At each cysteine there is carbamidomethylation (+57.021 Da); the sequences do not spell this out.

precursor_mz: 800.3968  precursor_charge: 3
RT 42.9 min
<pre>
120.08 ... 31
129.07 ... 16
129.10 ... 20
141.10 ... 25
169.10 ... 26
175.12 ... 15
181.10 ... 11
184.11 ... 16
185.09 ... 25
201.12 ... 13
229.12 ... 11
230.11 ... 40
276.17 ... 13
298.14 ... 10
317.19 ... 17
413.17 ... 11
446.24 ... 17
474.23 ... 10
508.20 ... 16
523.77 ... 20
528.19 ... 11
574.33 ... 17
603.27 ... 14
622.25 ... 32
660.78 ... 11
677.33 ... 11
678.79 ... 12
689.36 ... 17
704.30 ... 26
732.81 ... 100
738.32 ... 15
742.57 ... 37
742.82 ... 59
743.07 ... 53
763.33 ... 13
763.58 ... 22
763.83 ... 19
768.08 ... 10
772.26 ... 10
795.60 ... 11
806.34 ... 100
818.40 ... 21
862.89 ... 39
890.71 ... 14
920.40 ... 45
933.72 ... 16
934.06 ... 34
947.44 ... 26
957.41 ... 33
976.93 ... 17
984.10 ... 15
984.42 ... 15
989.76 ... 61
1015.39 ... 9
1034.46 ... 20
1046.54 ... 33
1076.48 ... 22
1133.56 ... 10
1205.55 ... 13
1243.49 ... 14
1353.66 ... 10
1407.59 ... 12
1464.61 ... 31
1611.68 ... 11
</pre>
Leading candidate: RPKPWEDAGSAASPCTIALDTR
Probability correct: 60%
Observed mass: 2398.169 Da
Fragment matches: y1 = 175.12; y2 = 276.17; y9 = 1046.54; y9^2+ = 523.77; y10 = 1133.56; b13 = 1353.66; b13^2+ = 677.33
Probably co-isolated: GATPAEDDEDKDIDLFGSDEEEEDKEAAR (4+), giving b2 = 129.07; b3 = 230.11; y3 = 317.19; y4 = 446.24; y5 = 574.33; y6 = 689.36; y7 = 818.40; y8 = 947.44; y9 = 1076.48; y12 = 1407.59; y13 = 1464.61; y14 = 1611.68

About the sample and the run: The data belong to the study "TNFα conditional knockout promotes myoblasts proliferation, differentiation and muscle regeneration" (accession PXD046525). The sample is from Mus musculus. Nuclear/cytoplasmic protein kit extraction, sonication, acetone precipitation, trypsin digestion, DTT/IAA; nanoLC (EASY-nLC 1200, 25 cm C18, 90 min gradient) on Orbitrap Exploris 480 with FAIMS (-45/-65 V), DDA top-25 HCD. The sample: material: primary myoblasts; genotype: floxed control (Tnf flox); time: 2 days differentiation; extract: cytoplasmic protein fraction. Proteins were proteolysed with trypsin. The peptide ions were fragmented by HCD; the mass spectrometer was Orbitrap Exploris 480.